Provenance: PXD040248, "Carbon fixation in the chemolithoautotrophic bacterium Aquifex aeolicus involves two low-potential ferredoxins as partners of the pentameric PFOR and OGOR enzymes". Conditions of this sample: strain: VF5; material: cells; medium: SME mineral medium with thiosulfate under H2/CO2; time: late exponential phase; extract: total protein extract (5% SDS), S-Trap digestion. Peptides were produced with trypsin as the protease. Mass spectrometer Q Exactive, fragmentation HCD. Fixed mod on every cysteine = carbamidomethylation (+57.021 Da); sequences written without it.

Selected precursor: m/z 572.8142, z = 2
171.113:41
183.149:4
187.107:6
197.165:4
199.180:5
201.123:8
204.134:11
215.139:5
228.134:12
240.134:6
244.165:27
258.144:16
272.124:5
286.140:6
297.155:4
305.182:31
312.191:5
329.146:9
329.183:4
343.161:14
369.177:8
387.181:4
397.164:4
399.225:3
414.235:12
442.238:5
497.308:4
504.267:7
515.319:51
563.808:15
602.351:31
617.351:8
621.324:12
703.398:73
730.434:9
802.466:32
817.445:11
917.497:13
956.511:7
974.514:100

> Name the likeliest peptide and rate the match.
GIGDVTSPITGK (99%)

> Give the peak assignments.
b2 171.11, y2-NH3 187.11, int. VT 201.12, y2 204.13, int. IT 215.14, b3 228.13, int. GDV 272.12, int. IGD 286.14, y3 305.18, int. PIT 312.19, b4 343.16, int. TSPI 399.23, y5-H2O 497.31, y5 515.32, precursor-H2O++ 563.81, y6 602.35, y7 703.40, y8 802.47, y9 917.50, y10-H2O 956.51, y10 974.51

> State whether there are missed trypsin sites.
No, none.

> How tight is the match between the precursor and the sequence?
Using the theoretical m/z of 572.8141, one obtains an error of +0.3 ppm.

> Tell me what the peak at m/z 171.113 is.
You are looking at b2 at m/z 171.113, which corresponds to the first 2 residues (GI), charge 1+.

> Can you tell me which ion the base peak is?
m/z 974.514 is labelled y10, which refers to the last 10 residues (GDVTSPITGK), charge 1+.